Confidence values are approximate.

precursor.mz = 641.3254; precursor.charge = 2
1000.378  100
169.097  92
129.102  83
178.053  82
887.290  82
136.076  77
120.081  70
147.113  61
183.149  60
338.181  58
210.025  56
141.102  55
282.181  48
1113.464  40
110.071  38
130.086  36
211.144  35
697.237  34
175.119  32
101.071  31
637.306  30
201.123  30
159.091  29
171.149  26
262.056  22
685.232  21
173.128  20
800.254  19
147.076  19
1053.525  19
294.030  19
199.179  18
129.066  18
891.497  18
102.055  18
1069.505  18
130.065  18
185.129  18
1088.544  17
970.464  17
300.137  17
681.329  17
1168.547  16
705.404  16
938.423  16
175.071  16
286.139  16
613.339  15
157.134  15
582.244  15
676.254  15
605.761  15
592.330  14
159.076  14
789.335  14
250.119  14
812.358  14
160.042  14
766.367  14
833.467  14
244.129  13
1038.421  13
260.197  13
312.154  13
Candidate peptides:
  LDGYQTC(cam)ALIK: 0.90
Calculated monoisotopic mass: 1280.6435 Da; Intensity explained: 21%; Backbone bonds with an ion: 7 of 10; Residues whose order the peaks leave open: T6-L9
Labelled peaks:
* 101.071 = Q immonium
* 129.102 = y1-H2O
* 130.086 = y1-NH3
* 136.076 = Y immonium
* 147.113 = y1
* 201.123 = a2
* 260.197 = y2
* 286.139 = b3
* 705.404 = y6
* 833.467 = y7
* 1053.525 = y9
* 1168.547 = y10

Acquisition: The protease used was trypsin. The software merged each recognised isotope cluster into one peak at charge 1.